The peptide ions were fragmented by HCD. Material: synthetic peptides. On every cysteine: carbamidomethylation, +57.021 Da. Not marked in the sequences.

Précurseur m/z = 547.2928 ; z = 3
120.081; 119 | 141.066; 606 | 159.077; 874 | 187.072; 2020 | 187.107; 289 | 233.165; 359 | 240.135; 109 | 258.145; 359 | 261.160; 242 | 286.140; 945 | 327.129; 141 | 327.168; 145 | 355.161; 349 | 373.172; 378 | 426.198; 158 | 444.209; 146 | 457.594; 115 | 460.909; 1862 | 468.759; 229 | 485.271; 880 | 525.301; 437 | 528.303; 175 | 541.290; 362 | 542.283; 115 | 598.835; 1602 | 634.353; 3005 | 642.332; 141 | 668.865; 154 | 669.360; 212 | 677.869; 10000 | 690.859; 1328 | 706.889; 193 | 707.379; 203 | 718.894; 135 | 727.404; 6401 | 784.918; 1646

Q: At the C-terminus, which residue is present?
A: Lysine, i.e. K.

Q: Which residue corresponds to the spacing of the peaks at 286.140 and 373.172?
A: Between the peaks lies a gap of 87.032, matching serine (S), for which the residue mass is 87.032.

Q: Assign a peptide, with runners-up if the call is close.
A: ADVSAFLRMNLFQK
P(correct): 99%

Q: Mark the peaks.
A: 468.759 (y_7^2), 525.301 (y_8^2), 598.835 (y_9^2), 634.353 (y_10^2), 677.869 (y_11^2), 727.404 (y_12^2), 485.271 (y_12^3), 784.918 (y_13^2), 187.072 (b_2), 286.140 (b_3), 373.172 (b_4), 444.209 (b_5), 668.865 (y_11-18^2), 669.360 (y_11-17^2), 718.894 (y_12-17^2), 355.161 (b_4-18), 426.198 (b_5-18), 159.077 (a_2), 258.145 (a_3), 541.290 (precursor-18^3), 187.107 (int VS), 233.165 (int FL-28), 261.160 (int FL), 120.081 (immonium F)